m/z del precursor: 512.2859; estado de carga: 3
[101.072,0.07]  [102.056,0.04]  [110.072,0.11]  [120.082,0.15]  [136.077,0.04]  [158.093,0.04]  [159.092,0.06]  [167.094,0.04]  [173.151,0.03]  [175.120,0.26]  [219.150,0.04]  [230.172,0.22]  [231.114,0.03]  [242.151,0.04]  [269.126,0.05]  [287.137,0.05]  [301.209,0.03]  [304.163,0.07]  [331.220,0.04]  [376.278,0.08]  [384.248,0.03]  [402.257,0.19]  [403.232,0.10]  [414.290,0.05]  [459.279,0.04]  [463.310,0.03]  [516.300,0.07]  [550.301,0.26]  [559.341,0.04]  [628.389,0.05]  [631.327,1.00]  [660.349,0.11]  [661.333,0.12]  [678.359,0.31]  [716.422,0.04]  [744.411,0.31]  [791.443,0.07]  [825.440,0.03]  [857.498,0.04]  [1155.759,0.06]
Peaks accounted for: 175.120 = y1 +R; 304.163 = y2 +E; 403.232 = y3 +V; 550.301 = y4 +F; 678.359 = y5 +Q; 791.443 = y6 +L; 331.220 = b1 +(tmt)-T; 402.257 = b2 +A; 459.279 = b3 +G; 516.300 = b4 +G; 631.327 = b5 +D; 744.411 = b6 +L; 857.498 = b7 +L; 158.093 = y1-NH3; 287.137 = y2-NH3; 660.349 = y5-H2O; 661.333 = y5-NH3; 384.248 = b2-H2O; 716.422 = a6; 242.151 = LQ internal; 101.072 = Imm-Q; 102.056 = Imm-E; 120.082 = Imm-F; 230.172 = cleaved tag
Sequence: (tmt)-TAGGDLLQFVER, probability 99%
PTMs: a TMT 6/10/11-plex tag on the N-terminus; Molecular formula: C65[13C]4H112N17[15N]O21; Monoisotopic mass: 1533.8354 Da; Precursor mass error: +0.3 ppm; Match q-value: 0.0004; Taxon: Cupriavidus necator

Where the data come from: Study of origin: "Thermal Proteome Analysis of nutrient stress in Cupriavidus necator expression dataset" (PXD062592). The sample under study is from Cupriavidus necator H16. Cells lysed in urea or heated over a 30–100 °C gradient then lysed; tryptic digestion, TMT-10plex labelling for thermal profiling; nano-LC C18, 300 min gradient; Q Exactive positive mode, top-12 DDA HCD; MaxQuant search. Sample details: strain: H16; material: cells. The proteins underwent trypsin digestion. The peptides were measured on Q Exactive. The software merged each recognised isotope cluster into one peak at charge 1.